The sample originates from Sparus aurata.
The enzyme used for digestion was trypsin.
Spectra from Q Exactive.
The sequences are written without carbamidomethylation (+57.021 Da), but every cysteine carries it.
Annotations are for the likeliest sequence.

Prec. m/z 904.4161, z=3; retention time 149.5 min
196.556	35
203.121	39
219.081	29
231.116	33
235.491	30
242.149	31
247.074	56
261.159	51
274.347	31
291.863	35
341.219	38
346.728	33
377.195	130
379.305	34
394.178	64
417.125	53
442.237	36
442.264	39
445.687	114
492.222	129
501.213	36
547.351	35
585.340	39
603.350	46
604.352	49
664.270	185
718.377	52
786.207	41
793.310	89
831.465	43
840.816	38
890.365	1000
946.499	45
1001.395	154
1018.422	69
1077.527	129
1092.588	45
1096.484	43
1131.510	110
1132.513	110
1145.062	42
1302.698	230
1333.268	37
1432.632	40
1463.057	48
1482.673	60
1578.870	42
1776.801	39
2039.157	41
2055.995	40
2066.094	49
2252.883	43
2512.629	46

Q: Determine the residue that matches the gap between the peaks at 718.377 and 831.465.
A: The spacing comes out at 113.088. That corresponds to leucine or isoleucine (L/I), residue mass 113.084.

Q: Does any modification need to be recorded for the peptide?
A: None.

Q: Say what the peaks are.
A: 377.20 y3 +MAR, 492.22 y4 +D, 664.27 y6 +GD, 793.31 y7 +E, 890.37 y8 +P, 445.69 y8^2, 1018.42 y9 +Q, 1131.51 y10 +L, 1432.63 y13 +SDV, 261.16 b2 +LF, 603.35 b6, 718.38 b7 +D, 831.47 b8 +L, 1077.53 b10 +MD, 1001.40 y9-NH3, 585.34 b6-H2O, 219.08 int. MD-CO, 242.15 int. LQ, 247.07 int. MD, 341.22 int. VLQ, 417.13 int. EGDD, 1132.51 y10 isotope

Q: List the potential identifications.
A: LFTAGIDLMDMASDVLQPEGDDMAR, high, 99%

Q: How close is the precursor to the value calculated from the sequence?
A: Calc. m/z 904.4169, error -0.9 ppm.

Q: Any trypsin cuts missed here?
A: Zero missed sites.

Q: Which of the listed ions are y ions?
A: y3, y4, y6, y7, y8, y9, y10 and y13.